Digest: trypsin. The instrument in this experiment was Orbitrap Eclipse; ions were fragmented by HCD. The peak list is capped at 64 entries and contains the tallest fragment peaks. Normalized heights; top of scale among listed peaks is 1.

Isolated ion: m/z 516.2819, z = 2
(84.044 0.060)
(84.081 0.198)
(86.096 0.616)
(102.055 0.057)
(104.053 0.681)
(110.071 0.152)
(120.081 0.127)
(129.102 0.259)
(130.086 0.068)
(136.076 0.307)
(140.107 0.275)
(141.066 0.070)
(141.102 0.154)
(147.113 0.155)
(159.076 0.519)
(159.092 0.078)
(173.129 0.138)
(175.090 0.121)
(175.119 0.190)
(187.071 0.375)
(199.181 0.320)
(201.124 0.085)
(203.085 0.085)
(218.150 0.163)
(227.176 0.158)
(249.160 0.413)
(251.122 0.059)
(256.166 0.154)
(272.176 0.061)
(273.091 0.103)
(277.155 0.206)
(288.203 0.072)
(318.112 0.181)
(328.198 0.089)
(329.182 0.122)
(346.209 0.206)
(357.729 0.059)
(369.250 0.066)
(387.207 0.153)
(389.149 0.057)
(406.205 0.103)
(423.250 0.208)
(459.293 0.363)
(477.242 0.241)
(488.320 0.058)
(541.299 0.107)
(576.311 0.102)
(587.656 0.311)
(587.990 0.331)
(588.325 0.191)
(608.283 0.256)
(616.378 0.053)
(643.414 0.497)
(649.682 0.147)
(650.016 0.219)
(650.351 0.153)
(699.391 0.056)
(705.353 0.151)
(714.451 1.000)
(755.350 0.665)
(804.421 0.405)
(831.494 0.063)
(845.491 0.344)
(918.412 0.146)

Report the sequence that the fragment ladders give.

The precursor at m/z 516.2819 with charge 2+ has a neutral mass of 1030.549 Da.

y ladder, starting at 19.018 for water plus a proton, read from the C-terminus:
y1 147.113: +128.095 = K
y2 218.150: +71.037 = A
y3 346.209: +128.059 = Q
y4 459.293: +113.084 = L/I
y ion 643.414: +184.121 = a gap consistent with A + L/I
y ion 714.451: +71.037 = A
y ion 845.491: +131.040 = M
Gap between the last y ion and the whole peptide (MH+): 186.07 = a gap consistent with W, or A + D, or E + G

b-ion ladder, read starting at the N-terminus, from a single proton (1.007):
b ion 187.071: +186.064 = a gap consistent with W, or A + D, or E + G
b ion 318.112: +131.041 = M
b ion 389.149: +71.037 = A

Result: <186.064>MA<184.121>LQAK, incomplete where a mass is shown. Each L may be isoleucine.

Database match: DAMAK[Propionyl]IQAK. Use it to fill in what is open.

186.064 = DA (calculated 186.064)
184.121 = K[Propionyl] (calculated 184.121)
Peptide mass: 1030.548 Da (calculated).

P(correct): 90%
Peak labels:
- 84.044: imm Q-NH3
- 84.081: imm K-NH3
- 86.096: imm L/I
- 104.053: imm M
- 129.102: y1-H2O
- 130.086: y1-NH3
- 147.113: y1
- 159.076: a2
- 175.090: int. AM-CO
- 187.071: b2
- 201.124: y2-NH3
- 203.085: int. AM
- 218.150: y2
- 256.166: int. AK[Propionyl]
- 318.112: b3
- 328.198: y3-H2O
- 329.182: y3-NH3
- 346.209: y3
- 357.729: y6++
- 369.250: int. AK[Propionyl]I
- 387.207: int. MAK[Propionyl]
- 389.149: b4
- 423.250: y7++
- 459.293: y4
- 643.414: y5
- 714.451: y6
- 845.491: y7